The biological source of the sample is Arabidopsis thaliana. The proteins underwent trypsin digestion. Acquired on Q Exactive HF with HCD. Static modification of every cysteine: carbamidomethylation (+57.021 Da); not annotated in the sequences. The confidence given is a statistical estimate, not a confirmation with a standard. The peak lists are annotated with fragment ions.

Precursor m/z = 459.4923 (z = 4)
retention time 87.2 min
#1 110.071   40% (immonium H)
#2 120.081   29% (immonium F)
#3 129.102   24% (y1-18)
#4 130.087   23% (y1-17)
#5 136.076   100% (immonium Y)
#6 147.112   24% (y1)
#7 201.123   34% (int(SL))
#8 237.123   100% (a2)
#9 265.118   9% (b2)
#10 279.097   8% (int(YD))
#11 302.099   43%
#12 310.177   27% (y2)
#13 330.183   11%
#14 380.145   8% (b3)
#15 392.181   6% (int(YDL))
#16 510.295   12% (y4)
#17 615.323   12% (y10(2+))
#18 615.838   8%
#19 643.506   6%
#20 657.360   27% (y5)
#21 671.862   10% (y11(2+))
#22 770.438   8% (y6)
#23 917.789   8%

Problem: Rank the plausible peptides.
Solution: TYDLIHANHLFSLYK (confidence 0.99)